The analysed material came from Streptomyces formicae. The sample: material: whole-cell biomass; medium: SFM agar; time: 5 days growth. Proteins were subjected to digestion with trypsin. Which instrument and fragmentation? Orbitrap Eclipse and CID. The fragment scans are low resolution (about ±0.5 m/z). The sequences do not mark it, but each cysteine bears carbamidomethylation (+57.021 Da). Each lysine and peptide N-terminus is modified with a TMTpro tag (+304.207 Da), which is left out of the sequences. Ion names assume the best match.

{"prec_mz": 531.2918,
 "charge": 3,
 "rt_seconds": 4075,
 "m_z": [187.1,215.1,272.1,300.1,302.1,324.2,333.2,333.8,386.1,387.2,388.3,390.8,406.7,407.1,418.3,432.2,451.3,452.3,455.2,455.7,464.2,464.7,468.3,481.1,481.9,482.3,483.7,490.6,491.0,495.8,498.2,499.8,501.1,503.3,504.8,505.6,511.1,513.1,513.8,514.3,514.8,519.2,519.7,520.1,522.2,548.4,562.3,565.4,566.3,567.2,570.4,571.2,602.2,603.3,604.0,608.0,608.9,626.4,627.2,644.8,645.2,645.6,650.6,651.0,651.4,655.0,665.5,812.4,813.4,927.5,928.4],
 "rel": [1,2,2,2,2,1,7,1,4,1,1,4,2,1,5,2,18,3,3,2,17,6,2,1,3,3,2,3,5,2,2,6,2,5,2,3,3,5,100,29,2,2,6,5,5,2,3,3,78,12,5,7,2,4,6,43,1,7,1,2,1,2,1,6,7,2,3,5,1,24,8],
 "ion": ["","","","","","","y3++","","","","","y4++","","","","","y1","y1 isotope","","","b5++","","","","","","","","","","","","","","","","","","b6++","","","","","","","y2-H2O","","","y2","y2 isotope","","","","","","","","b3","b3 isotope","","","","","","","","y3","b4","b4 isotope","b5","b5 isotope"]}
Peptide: YGTWDVDK - 0.99
Modifications: only the fixed ones
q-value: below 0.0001
From protein: Putative lipoprotein (KY5_3299c, A0A291Q9Z6)